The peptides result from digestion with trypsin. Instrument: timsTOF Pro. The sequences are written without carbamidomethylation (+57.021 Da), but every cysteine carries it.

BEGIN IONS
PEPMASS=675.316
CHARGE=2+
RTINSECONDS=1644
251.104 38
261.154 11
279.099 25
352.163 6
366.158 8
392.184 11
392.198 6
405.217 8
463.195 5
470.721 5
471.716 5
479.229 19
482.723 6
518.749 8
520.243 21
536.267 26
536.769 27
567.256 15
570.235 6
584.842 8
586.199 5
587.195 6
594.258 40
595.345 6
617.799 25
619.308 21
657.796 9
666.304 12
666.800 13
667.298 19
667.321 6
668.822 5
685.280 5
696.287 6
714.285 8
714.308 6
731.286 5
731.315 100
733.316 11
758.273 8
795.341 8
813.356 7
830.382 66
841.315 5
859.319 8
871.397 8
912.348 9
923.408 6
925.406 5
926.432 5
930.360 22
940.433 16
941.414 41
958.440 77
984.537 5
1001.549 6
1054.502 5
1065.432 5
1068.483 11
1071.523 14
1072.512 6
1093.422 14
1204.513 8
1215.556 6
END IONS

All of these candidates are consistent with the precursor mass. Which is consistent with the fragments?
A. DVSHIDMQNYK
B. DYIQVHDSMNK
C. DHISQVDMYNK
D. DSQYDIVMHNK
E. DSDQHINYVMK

Result: B, DYIQVHDSMNK.

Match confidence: 0.99
Identified fragments: 261.154 -> y2; 392.198 -> y3; 479.229 -> y4; 594.258 -> y5; 731.315 -> y6; 366.158 -> y6(2+); 830.382 -> y7; 1071.523 -> y9; 536.267 -> y9(2+); 617.799 -> y10(2+); 279.099 -> b2; 392.184 -> b3; 520.243 -> b4; 619.308 -> b5; 871.397 -> b7; 958.440 -> b8; 714.285 -> y6-17; 813.356 -> y7-17; 1054.502 -> y9-17; 940.433 -> b8-18; 941.414 -> b8-17; 470.721 -> b8-18(2+); 251.104 -> a2; 666.304 -> p-18(2+); 666.800 -> p-17(2+); 352.163 -> int. VHD; 405.217 -> int. YIQ; 536.769 -> y9(2+)+i; 667.298 -> p-17(2+)+i